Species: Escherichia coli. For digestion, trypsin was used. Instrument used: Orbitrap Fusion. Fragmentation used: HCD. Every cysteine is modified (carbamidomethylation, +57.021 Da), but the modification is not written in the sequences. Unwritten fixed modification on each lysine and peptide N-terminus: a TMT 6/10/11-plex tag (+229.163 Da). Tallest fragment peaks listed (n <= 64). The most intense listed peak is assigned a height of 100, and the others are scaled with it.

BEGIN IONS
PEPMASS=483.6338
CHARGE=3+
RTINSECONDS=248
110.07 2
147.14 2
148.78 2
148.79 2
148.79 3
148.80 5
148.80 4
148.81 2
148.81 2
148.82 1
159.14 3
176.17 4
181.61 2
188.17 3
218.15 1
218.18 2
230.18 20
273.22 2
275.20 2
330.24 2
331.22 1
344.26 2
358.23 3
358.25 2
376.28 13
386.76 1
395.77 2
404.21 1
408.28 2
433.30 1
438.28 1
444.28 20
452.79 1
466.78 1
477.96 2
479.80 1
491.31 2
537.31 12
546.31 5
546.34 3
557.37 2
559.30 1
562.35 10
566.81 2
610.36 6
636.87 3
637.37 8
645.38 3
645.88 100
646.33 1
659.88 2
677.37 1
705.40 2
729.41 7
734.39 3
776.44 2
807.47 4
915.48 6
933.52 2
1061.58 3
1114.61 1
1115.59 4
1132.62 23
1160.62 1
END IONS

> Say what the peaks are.
376.28 y1, 491.31 y2, 562.35 y3, 677.37 y4, 734.39 y5, 546.34 y6++, 358.23 b1, 358.25 b2++, 386.76 b3++, 444.28 b4++, 479.80 b5++, 537.31 b6++, 330.24 a1, 477.96 precursor-NH3+++

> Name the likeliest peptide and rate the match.
QKGDADK, 99%

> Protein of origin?
Protein YqjC (yqjC, P42616), residues 93 to 99.

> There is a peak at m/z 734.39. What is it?
The peak at m/z 734.39 is y5: the last 5 residues (GDADK), charge 1+.